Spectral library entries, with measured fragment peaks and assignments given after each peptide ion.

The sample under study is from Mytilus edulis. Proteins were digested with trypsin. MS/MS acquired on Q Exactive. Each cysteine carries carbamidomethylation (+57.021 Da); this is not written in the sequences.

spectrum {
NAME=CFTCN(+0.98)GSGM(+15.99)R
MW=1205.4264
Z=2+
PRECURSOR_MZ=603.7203
#peak_mz	Abund	assignment
84.044	25
84.081	39
86.097	100
87.055	7
101.071	11
120.080	29	imm. F
129.102	78
130.086	11
133.042	28	a1
136.075	10
147.112	28
158.092	17	y1-NH3
175.118	29	y1
183.112	8
185.164	27
186.087	8
186.122	12
201.122	8
263.083	20
280.111	92	a2
288.202	33
308.104	29	b2
344.187	7
409.152	20	b3
459.230	40	y5-CH4SO
511.842	8
523.226	18	y5
574.254	46	y6-CH4SO
599.340	7
638.250	28	y6
663.342	8
734.285	40	y7-CH4SO
798.279	26	y7
835.331	57	y8-CH4SO
863.348	9
893.435	7
899.320	26	y8
963.417	9
991.416	46
1020.489	8
}
Confidence: very high

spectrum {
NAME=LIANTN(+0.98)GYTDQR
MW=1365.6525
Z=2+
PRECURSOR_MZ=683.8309
#peak_mz	Abund	assignment
110.071	17
129.102	47
130.086	19
136.075	31	imm. Y
147.112	26
175.118	17	y1
185.164	48
186.087	16	AN internal
199.071	25
199.180	100	a2
213.159	12
217.063	14
227.174	47	b2
244.092	11	DQ internal
246.180	26
249.158	10
263.069	43
303.177	97	y2
350.101	10
359.027	12
361.207	13
430.230	10
490.250	17
519.250	16	y4
603.331	17
665.311	11
666.295	12
732.377	12
739.334	78	y6
846.419	17
854.360	52	y7
866.408	56
917.455	22
955.408	33	y8
1018.500	23
1052.416	10	y9-NH3
1069.452	29	y9
1105.536	19
1123.465	15	y10-NH3
1140.487	61	y10
}
Confidence: very high

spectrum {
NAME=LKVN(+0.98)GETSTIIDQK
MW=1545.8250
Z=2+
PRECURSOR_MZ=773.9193
#peak_mz	Abund	assignment
129.093	4
129.102	100	y1-H2O
130.086	5	y1-NH3
136.075	11
147.112	10	y1
229.092	11
240.133	9
242.185	28	b2
244.092	9	DQ internal
256.164	20
257.160	10	y2-H2O
258.143	21	y2-NH3
275.170	19	y2
300.165	5
323.242	5	b3-H2O
341.254	23	b3
390.198	17	y3
403.143	5	N(+0.98)GET internal
456.278	6	b4
487.260	4
503.281	23	y4
573.209	5
686.295	12
717.400	16
717.881	8
718.329	4
785.364	4
789.364	12
804.451	9	y7
905.485	12	y8
1026.543	4	b10-H2O
1044.558	10	b10
1070.547	23
1091.561	22	y10
1092.550	5
1157.584	16
1188.562	4	y11-H2O
1206.584	48	y11
1272.667	11	b12
1305.644	43	y12
}
Confidence: very high